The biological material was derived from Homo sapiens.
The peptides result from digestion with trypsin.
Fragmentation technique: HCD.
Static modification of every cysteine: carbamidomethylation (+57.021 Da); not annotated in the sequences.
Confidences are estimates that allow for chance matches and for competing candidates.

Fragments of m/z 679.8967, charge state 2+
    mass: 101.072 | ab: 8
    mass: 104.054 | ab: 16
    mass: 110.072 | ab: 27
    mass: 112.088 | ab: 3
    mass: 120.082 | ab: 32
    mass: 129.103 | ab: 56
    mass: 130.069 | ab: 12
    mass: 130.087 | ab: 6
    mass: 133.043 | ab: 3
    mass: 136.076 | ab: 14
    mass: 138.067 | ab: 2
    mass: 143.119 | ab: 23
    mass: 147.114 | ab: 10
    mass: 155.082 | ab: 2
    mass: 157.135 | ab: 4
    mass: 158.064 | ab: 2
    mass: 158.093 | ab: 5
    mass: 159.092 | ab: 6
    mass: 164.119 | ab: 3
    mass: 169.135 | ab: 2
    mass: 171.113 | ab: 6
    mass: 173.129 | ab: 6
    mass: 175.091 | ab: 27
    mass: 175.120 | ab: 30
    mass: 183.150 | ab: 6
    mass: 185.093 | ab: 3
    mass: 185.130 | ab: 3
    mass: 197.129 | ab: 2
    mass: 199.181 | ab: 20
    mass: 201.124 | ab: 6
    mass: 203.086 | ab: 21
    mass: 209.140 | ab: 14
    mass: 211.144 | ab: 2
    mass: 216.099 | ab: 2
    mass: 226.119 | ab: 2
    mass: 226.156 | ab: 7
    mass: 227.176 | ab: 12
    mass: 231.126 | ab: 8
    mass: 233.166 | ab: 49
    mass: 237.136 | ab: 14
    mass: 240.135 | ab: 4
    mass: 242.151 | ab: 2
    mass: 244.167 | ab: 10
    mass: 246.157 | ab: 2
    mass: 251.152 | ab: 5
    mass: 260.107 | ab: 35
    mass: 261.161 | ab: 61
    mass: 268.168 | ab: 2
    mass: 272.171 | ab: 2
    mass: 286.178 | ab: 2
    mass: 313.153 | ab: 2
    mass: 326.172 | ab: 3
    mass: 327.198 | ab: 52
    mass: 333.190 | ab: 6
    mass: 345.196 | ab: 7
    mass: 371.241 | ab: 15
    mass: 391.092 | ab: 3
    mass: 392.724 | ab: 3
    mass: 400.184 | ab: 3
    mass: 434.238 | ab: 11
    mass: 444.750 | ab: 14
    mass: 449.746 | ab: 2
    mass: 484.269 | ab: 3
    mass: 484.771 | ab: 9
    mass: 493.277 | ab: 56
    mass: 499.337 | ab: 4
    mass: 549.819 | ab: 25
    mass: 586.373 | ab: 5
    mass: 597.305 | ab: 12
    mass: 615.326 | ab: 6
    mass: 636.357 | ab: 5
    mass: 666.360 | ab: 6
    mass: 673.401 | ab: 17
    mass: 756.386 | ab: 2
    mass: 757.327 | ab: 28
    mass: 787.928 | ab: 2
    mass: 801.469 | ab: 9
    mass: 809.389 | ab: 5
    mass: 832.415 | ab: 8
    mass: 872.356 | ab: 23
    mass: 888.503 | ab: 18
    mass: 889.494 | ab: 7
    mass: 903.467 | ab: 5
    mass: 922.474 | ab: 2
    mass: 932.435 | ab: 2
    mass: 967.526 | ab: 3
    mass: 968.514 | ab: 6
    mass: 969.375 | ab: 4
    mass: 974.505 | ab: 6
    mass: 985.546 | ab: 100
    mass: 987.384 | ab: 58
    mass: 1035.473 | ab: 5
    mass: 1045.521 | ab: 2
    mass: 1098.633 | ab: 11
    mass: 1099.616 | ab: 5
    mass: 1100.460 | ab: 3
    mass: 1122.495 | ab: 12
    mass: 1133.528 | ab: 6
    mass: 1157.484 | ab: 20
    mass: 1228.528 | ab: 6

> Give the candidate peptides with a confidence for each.
FLLPSQSSKPVR 99%

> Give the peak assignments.
m/z 985.546: y(9)
m/z 261.161: b(2)
m/z 493.277: y(9)++
m/z 233.166: a(2)
m/z 120.082: immonium F
m/z 175.120: y(1)
m/z 549.819: y(10)++
m/z 673.401: y(6)
m/z 371.241: y(3)
m/z 444.750: y(8)++
m/z 1098.633: y(10)
m/z 101.072: immonium Q
m/z 968.514: y(9)-NH3
m/z 586.373: y(5)
m/z 158.093: y(1)-NH3
m/z 499.337: y(4)
m/z 400.184: internal PSQS
m/z 392.724: y(7)-NH3++
m/z 484.269: y(9)-H2O++
m/z 112.088: immonium R-NH3
m/z 313.153: internal PSQ

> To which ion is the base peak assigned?
The ion y(9) accounts for m/z 985.546: the last 9 residues (PSQSSKPVR), charge 1+.

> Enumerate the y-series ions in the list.
y1, y3, y4, y5, y6, y8, y9 and y10.

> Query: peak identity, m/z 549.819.
The ion y(10)++ gives the peak at m/z 549.819; it corresponds to the last 10 residues (LPSQSSKPVR), charge 2+.